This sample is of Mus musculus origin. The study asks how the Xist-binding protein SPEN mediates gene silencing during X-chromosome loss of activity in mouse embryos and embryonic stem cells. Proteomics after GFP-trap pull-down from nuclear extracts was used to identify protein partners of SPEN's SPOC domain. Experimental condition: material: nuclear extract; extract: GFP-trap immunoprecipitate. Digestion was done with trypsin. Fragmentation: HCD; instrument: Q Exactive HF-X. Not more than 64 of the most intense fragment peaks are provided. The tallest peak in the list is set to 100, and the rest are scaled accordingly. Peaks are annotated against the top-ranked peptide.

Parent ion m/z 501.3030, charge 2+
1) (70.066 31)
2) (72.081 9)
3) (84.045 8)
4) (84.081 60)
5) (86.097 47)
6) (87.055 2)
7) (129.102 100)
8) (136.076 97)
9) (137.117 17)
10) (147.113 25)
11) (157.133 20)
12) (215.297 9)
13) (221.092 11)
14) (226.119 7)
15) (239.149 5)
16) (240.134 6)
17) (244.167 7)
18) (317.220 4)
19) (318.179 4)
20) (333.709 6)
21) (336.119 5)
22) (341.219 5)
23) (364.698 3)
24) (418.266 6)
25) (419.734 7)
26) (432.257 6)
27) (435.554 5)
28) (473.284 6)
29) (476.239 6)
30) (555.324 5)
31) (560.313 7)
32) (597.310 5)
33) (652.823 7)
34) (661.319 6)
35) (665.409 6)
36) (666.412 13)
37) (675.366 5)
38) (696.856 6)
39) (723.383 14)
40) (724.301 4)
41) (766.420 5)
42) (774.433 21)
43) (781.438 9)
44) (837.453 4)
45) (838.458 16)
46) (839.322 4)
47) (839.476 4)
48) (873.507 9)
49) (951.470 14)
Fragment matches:
y1: 147.113
y3: 317.220
y4: 418.266
y6: 675.366
y7: 774.433
y8: 873.507
y1-H2O: 129.102
b8-NH3: 838.458
b8-NH3²⁺: 419.734
imm(V): 72.081
imm(E-H2O): 84.045
imm(K-NH3): 84.081
imm(L/I): 86.097
What it could be:
1) KVVQETGIK (almost certain)
Modifications: none; Calculated mass: 1000.5917 Da; Error: -0.2 ppm; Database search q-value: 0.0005; Taxon: Mus musculus; Precursor neutral mass: 1000.591 Da; Order not shown by the fragments: Q4-E5, G7-I8